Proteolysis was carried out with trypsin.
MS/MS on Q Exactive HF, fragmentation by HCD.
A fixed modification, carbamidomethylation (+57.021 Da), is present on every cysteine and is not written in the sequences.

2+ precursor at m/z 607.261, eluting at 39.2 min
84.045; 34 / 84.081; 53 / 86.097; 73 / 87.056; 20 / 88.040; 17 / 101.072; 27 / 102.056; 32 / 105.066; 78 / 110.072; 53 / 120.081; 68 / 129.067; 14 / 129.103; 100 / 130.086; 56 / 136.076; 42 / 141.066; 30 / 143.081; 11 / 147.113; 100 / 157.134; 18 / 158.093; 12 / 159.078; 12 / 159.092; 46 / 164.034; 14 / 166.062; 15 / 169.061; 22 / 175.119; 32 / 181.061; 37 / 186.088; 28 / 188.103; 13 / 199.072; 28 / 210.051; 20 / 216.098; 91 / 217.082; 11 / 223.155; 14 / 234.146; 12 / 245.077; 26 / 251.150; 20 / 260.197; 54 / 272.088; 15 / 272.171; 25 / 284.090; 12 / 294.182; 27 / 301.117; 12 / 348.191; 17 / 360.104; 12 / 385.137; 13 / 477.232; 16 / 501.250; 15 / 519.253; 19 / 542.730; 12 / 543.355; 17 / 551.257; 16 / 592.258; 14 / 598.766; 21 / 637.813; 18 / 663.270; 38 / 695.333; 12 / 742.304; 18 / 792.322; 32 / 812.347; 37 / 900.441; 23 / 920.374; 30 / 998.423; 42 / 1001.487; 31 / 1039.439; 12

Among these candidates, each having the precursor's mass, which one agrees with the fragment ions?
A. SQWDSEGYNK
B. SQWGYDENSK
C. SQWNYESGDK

B
Number of matched b and y ions: 4 for A, 8 for B and 4 for C.

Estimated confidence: high, 99%
Peak identities: y1 +K = 147.113; y2 +S = 234.146; y3 +N = 348.191; y4 +E = 477.232; y5 +D = 592.258; y7 +GY = 812.347; y8 +W = 998.423; b2 +SQ = 216.098; y1-H2O = 129.103; y1-NH3 = 130.086; b2-NH3 = 199.072; a2 = 188.103; imm(E-H2O) = 84.045; imm(K-NH3) = 84.081; imm(N) = 87.056; imm(D) = 88.040; imm(Q) = 101.072; imm(E) = 102.056; imm(Y) = 136.076; imm(W) = 159.092